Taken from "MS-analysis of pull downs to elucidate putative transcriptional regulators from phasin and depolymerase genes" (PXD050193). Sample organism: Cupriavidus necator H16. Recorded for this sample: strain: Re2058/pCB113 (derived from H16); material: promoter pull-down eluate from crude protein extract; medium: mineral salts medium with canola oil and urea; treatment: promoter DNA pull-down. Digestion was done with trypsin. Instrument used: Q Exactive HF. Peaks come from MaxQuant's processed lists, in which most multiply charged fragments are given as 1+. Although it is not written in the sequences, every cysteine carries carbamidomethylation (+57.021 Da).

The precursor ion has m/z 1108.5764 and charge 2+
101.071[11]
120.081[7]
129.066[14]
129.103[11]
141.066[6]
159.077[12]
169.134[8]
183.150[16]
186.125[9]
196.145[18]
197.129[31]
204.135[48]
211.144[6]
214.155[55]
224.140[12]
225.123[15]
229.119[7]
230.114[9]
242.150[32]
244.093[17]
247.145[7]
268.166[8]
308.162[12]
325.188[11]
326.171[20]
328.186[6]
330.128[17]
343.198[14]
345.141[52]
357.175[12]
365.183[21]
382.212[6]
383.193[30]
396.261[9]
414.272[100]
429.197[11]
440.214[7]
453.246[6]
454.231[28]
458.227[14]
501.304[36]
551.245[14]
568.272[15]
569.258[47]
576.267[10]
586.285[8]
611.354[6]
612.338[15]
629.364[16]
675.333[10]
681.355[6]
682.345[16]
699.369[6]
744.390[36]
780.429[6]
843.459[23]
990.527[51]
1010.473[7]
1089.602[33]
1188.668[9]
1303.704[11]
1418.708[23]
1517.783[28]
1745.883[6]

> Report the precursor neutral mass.
Mass (neutral) 2215.138 Da, computed as (m/z − 1.00728) × 2.

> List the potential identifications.
1. QLTGADLVDDVVFVDQSPIGK [99%]

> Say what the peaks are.
414.27 y4 | 214.16 a2 | 345.14 internal TGAD | 990.53 y9 | 204.14 y2 | 569.26 b6-NH3 | 744.39 y7 | 501.30 y5 | 1089.60 y10 | 242.15 b2 | 383.19 b4-NH3 | 454.23 b5-NH3 | 1517.78 y14 | 843.46 y8 | 1418.71 y13 | 326.17 b3-NH3 | 244.09 internal DQ | 330.13 internal VDD | 629.36 y6 | 682.35 b7-NH3 | 183.15 internal PI-CO | 568.27 b6-H2O | 225.12 b2-NH3 | 612.34 y6-NH3 | 343.20 b3 | 129.07 internal GA | 357.18 internal GADL | 159.08 internal TG | 224.14 b2-H2O | 101.07 a1 | 129.10 y1-H2O | 429.20 internal VDDV | 325.19 b3-H2O | 186.13 y2-H2O | 230.11 internal TGA | 396.26 y4-H2O | 1188.67 y11 | 268.17 internal PIG | 586.29 b6 | 229.12 internal DL | 1010.47 b10-H2O | 120.08 imm F | 247.15 internal VF | 211.14 internal PI | 453.25 b5-H2O | 141.07 internal TG-H2O | 780.43 b8-H2O | 681.36 b7-H2O | 382.21 b4-H2O | 699.37 b7 | 328.19 internal DLV | 611.35 y6-H2O

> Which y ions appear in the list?
y2, y4, y5, y6, y7, y8, y9, y10, y11, y13 and y14.

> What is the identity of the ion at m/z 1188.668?
The ion y11 gives the peak at m/z 1188.668; it corresponds to the last 11 residues (VVFVDQSPIGK), charge 1+.

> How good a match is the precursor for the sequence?
By calculation the m/z is 1108.5759, which means an error of +0.5 ppm.